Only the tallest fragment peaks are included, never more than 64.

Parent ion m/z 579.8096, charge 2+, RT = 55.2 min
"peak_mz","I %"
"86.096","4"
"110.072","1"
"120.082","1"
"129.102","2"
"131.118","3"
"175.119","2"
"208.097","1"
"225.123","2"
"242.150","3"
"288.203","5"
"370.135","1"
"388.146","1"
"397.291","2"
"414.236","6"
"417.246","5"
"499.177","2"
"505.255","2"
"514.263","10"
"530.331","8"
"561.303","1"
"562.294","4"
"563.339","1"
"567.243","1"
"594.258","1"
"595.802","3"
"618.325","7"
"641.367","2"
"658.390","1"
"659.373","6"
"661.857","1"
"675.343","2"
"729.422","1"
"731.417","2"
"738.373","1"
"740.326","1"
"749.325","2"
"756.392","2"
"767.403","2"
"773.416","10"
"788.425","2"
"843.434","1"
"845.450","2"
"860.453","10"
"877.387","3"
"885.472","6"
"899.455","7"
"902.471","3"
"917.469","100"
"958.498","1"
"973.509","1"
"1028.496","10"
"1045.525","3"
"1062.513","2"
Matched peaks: y1 +R (175.119); y2 +L (288.203); y3 +E (417.246); y4 +I (530.331); y5 +E (659.373); y6 +N (773.416); y7 +S (860.453); y8 +G (917.469); y9 +Q (1045.525); b2 +LQ (242.150); y5-H2O (641.367); y6-NH3 (756.392); y8-H2O (899.455); y9-NH3 (1028.496); y9-H2O 2+ (514.263); b2-NH3 (225.123); internal GSNE (388.146); immonium L/I (86.096)
Proposed peptides:
1) LQGSNEIELR | 0.99
PTMs: none
Molecular formula: C48H83N15O18
Precursor error: +0.5 ppm
Protein match: Collagen alpha-1(I) chain (Col1a1, P11087)
Position in protein: 1379-1388
Residues whose order the peaks leave open: none

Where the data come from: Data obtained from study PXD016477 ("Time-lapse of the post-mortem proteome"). The sample was prepared from Mus musculus. Cleaved with trypsin. Instrument used: Q Exactive.